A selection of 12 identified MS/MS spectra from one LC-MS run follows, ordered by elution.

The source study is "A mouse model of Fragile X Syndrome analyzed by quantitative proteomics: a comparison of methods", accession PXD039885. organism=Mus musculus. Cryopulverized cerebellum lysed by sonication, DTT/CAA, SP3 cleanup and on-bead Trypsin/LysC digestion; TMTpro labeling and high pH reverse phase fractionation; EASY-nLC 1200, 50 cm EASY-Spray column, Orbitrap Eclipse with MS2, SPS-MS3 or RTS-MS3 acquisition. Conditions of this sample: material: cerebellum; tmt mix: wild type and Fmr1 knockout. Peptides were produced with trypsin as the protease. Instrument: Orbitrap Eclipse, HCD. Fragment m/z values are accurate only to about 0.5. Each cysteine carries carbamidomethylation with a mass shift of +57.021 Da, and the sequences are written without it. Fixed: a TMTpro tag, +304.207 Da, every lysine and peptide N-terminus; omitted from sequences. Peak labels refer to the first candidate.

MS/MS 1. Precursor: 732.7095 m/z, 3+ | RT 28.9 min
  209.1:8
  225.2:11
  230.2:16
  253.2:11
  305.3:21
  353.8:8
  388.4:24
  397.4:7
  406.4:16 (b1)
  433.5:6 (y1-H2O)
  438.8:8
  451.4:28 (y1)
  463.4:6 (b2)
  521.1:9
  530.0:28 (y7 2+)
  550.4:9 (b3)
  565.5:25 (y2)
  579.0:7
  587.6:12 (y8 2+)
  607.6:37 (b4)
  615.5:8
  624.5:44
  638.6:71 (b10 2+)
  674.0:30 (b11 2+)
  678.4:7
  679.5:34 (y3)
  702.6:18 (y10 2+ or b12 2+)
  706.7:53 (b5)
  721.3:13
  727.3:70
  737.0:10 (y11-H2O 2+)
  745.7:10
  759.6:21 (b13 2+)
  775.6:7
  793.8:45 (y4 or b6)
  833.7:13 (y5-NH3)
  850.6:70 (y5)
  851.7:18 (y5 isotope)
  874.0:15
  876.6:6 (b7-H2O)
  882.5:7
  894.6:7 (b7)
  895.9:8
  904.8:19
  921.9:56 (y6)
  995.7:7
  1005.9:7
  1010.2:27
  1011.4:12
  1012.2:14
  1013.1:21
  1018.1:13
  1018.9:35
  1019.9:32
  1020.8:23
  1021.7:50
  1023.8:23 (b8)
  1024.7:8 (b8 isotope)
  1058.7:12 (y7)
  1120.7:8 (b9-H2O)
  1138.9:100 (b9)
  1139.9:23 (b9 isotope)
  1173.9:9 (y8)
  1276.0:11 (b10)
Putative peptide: TGSGVSTEDHAGNNNK
ID confidence: confident, 99%
Precursor error: +0.1 ppm
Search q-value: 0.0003
Precursor neutral mass: 2195.107 Da

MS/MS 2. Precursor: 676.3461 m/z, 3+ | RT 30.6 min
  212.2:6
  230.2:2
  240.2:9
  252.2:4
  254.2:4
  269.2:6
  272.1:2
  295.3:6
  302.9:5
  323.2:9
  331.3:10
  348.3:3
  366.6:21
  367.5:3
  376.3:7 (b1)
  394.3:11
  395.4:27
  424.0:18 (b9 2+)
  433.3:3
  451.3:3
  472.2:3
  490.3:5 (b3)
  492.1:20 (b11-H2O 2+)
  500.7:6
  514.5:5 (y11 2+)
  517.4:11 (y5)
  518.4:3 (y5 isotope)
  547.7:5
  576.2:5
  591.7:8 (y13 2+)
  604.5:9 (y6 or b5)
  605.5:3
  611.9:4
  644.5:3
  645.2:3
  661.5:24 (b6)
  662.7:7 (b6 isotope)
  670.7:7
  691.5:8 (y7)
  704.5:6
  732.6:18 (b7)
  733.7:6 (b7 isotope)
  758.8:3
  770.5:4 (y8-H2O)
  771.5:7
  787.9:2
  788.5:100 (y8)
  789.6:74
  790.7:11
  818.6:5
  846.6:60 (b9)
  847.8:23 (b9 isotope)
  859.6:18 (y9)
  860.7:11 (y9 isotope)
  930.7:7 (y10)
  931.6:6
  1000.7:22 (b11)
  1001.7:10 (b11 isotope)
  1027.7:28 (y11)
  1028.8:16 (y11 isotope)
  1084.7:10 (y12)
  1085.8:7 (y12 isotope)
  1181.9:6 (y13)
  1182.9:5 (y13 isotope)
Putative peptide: AGGGGGAGGPGPAAPSSPSSAR
ID confidence: confident, 99%
Precursor error: +0.6 ppm
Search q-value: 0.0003
Precursor neutral mass: 2026.016 Da

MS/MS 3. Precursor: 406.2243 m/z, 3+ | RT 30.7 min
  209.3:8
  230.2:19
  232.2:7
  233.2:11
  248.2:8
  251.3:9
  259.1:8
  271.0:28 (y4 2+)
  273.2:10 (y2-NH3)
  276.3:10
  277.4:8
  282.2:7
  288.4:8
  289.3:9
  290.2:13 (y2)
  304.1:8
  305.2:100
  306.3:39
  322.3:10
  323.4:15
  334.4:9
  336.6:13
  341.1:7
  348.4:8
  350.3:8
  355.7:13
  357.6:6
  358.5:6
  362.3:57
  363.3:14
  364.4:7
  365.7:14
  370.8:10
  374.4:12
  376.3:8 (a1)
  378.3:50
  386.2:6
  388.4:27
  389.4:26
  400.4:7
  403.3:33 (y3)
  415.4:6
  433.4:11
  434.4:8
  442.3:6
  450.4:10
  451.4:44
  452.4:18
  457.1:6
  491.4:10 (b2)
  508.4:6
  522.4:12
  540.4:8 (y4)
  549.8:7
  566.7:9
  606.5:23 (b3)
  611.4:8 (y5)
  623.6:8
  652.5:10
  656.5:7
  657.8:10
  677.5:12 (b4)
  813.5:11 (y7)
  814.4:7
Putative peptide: VSDAHLDR
ID confidence: fairly confident, 95%
Precursor error: -1.8 ppm
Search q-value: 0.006
Precursor neutral mass: 1215.651 Da

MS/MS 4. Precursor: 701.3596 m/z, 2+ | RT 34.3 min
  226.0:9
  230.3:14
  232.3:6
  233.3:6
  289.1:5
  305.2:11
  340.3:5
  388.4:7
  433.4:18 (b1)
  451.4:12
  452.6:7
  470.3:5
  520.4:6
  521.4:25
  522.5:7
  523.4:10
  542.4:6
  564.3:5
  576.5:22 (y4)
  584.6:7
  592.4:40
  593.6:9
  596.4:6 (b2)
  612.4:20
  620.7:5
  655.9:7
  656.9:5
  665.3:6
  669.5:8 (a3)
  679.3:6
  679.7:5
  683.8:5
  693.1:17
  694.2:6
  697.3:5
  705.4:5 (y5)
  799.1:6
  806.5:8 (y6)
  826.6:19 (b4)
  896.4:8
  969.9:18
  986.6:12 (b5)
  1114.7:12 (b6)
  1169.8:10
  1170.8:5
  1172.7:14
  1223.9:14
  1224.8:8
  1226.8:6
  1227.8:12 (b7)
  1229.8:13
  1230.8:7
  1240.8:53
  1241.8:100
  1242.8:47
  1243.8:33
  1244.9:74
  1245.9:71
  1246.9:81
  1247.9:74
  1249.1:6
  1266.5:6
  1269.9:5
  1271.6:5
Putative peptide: QYTECQLR
ID confidence: fairly confident, 90%
Precursor error: +0.3 ppm
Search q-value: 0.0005
Precursor neutral mass: 1400.705 Da

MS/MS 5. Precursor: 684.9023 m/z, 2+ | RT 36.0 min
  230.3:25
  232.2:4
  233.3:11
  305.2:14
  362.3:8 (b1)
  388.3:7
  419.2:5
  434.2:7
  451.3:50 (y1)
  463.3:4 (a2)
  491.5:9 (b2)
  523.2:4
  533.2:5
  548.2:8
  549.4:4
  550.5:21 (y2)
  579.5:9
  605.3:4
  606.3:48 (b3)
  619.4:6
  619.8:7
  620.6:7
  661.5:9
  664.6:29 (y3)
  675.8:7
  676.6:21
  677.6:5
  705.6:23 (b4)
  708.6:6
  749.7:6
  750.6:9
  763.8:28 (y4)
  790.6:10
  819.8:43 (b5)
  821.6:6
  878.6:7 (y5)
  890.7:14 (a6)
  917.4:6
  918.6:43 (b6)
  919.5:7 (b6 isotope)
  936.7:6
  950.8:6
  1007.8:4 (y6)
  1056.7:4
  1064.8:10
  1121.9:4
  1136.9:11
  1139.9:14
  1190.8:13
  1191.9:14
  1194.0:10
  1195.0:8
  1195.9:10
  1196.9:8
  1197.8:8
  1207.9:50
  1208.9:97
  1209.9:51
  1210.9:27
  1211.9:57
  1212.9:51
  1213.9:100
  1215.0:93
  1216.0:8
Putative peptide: GEDVNVK
ID confidence: confident, 99%
Precursor error: -0.4 ppm
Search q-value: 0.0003
Precursor neutral mass: 1367.790 Da

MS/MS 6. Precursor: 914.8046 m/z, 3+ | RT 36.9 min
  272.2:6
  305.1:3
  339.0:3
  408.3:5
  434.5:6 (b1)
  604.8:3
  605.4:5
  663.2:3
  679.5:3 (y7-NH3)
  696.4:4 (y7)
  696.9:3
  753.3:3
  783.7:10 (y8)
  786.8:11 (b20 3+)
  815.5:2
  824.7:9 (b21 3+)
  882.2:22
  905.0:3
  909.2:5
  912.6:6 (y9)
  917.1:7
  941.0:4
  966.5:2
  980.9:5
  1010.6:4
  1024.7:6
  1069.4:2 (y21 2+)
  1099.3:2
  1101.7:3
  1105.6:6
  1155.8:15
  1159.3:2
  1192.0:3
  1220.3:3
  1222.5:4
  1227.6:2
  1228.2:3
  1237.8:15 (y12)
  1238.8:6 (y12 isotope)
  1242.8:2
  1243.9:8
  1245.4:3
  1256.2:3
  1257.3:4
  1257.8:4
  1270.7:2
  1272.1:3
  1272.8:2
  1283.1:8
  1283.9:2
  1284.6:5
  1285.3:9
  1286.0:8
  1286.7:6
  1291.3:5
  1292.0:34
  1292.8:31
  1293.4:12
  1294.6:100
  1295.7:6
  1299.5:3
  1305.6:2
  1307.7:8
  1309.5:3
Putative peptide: ETAGSTNSRPSIPVEESPGRNPGV
ID confidence: fairly confident, 90%
Precursor error: +0.5 ppm
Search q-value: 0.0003
Precursor neutral mass: 2741.392 Da

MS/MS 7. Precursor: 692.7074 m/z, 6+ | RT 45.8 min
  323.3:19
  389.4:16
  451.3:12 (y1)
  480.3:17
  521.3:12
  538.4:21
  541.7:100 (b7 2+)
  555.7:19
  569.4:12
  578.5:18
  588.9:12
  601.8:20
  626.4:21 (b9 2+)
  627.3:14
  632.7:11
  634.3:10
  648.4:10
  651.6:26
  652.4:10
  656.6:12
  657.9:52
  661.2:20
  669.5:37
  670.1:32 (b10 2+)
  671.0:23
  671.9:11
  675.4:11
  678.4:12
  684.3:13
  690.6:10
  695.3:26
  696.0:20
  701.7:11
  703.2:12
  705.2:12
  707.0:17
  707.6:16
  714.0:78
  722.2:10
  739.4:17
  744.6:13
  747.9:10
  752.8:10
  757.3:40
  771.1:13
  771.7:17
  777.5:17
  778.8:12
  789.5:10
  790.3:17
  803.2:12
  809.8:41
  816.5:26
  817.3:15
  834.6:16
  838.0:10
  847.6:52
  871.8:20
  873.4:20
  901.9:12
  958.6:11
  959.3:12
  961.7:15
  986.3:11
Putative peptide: FRSQNGSLGSSVMAAVGPPRSEGPHHITSTPGVPK
ID confidence: fairly confident, 90%
Precursor error: +0.4 ppm
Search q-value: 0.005
Precursor neutral mass: 4150.201 Da

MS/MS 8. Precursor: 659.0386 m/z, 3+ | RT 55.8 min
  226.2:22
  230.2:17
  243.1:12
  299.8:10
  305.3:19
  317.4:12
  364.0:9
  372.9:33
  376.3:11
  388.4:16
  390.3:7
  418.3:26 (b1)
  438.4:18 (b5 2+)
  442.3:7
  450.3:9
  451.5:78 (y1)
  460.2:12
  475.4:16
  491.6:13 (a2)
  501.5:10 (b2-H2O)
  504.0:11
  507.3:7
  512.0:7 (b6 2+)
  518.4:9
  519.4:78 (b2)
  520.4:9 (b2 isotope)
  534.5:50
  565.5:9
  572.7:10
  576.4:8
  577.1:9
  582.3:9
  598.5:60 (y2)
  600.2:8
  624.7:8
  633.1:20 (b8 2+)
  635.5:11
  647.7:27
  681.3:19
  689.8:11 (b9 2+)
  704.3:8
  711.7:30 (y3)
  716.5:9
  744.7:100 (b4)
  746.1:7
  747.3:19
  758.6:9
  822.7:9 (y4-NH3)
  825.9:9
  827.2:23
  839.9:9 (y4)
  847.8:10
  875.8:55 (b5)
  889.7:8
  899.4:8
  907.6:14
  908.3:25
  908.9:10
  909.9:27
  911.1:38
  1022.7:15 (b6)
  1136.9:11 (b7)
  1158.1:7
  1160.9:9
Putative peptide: LTPQMFNQLM(ox)K
ID confidence: confident, 99%
Precursor error: +0.6 ppm
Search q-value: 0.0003
Precursor neutral mass: 1974.094 Da

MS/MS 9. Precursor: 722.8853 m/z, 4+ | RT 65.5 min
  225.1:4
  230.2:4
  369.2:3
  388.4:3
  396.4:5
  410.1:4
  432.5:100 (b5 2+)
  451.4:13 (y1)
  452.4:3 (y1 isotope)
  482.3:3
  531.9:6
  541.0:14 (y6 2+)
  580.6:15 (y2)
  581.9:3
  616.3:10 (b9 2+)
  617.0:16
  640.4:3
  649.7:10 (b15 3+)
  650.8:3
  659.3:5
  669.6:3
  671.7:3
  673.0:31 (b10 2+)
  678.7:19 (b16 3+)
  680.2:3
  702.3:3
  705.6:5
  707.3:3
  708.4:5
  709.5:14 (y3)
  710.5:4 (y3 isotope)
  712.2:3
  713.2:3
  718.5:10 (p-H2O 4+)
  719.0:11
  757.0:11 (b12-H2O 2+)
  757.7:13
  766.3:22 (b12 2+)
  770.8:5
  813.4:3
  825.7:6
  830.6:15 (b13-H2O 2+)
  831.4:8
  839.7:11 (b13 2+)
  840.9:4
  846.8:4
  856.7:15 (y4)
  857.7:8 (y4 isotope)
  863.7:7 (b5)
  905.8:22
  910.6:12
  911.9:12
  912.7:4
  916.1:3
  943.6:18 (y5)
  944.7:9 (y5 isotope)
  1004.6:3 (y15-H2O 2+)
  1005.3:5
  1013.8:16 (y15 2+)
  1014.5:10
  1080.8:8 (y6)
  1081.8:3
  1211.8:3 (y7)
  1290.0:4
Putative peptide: SRVTDPVGDIVSFMHSFEEK
ID confidence: confident, 99%
Precursor error: +3.0 ppm
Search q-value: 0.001
Precursor neutral mass: 2887.512 Da

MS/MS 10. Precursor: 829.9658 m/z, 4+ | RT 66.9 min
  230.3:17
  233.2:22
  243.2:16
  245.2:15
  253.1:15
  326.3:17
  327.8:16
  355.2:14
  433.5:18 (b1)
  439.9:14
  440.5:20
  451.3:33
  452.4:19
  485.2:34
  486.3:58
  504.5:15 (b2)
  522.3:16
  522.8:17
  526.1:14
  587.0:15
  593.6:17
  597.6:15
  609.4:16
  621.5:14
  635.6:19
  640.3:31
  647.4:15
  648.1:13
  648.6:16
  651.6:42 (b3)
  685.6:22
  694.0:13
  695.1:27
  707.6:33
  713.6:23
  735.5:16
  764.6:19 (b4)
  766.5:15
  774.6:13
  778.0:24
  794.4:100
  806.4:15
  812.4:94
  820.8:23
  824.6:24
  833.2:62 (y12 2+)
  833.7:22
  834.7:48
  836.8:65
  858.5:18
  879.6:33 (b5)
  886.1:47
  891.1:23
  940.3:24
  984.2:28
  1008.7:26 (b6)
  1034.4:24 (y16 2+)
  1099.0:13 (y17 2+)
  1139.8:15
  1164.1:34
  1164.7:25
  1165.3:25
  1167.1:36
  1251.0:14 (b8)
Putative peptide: QAFLDELESSDLPVALLLAQHKDR
ID confidence: fairly confident, 90%
Precursor error: +0.5 ppm
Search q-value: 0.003
Precursor neutral mass: 3315.834 Da

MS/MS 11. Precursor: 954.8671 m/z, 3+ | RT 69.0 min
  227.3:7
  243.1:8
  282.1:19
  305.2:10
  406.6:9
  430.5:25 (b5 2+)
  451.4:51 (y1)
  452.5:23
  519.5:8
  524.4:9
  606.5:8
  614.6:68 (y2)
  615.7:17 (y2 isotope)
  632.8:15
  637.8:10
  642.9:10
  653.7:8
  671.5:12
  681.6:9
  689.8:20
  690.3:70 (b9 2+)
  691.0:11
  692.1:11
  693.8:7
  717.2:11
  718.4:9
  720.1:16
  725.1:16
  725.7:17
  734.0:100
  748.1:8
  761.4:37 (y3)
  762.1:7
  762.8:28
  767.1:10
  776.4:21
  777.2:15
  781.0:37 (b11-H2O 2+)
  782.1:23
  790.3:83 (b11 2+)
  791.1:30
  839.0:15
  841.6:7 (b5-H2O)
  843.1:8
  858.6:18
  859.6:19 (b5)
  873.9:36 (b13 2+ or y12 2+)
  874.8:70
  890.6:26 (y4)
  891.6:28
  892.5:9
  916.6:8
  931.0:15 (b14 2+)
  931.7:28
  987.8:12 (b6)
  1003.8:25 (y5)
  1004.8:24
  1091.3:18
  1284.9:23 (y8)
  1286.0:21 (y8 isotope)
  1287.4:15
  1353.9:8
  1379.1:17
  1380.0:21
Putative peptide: LRIGDQEFDSLPALLEFYK
ID confidence: confident, 99%
Precursor error: -1.0 ppm
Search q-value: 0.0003
Precursor neutral mass: 2861.579 Da

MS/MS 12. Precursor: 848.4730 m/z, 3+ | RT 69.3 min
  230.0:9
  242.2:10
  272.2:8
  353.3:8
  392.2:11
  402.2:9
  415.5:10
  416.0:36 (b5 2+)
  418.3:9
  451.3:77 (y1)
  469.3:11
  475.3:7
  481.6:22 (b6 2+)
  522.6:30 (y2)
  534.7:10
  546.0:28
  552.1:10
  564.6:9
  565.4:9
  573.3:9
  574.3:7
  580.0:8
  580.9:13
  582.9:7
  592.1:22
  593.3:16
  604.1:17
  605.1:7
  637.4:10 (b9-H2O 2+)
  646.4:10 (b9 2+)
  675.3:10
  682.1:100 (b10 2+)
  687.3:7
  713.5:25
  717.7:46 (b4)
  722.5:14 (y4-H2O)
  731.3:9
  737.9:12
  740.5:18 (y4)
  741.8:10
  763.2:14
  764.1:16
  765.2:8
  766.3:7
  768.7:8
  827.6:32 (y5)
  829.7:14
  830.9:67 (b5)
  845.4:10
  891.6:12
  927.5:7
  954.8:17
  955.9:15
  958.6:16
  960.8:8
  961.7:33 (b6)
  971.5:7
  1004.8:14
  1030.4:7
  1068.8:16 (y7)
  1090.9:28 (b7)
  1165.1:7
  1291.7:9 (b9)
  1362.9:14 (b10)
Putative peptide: ALDLLMESNAIIQSM(ox)AAK
ID confidence: confident, 99%
Precursor error: -0.9 ppm
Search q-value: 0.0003
Precursor neutral mass: 2542.397 Da